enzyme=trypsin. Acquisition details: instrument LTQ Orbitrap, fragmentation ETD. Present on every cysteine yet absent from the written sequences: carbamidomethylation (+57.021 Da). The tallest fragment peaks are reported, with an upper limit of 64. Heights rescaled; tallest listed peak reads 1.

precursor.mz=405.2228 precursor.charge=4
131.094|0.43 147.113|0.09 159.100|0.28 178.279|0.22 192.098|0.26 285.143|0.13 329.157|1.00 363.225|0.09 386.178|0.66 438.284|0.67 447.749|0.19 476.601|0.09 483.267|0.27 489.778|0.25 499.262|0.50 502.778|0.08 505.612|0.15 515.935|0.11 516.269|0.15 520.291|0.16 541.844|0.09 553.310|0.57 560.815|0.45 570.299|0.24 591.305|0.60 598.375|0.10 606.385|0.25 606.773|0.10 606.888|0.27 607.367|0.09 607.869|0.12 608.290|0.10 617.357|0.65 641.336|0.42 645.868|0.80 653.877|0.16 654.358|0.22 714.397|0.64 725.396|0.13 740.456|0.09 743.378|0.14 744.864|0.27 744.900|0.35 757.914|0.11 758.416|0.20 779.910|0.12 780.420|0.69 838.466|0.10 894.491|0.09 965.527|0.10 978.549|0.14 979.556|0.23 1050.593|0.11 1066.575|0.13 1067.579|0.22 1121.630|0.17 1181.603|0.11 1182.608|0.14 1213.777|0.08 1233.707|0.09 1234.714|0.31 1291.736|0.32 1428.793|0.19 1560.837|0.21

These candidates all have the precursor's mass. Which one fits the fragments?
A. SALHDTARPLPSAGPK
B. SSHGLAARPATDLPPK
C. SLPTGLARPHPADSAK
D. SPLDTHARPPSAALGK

Best fit: B
Match counts for c and z ions: 4 for A, 29 for B, 4 for C and 4 for D.

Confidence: 99%
Annotated peaks: y1 (147.113); y8 (838.466); z1 (131.094); z4 (438.284); z5 (553.310); z6 (654.358); z7 (725.396); z9 (978.549); z9²⁺ (489.778); z11²⁺ (560.815); z12 (1233.707); z12²⁺ (617.357); z13²⁺ (645.868); z14²⁺ (714.397); z14³⁺ (476.601); z15²⁺ (757.914); z15³⁺ (505.612); c2 (192.098); c3 (329.157); c4 (386.178); c5 (499.262); c6 (570.299); c7 (641.336); c9 (894.491); c9²⁺ (447.749); c10 (965.527); c10²⁺ (483.267); c11 (1066.575); c12 (1181.603); c12²⁺ (591.305); c15²⁺ (744.900); z9+H (979.556); z10+H (1050.593); z11+H (1121.630); z12+H (1234.714); z13+H (1291.736); z14+H (1428.793); c12+i (1182.608)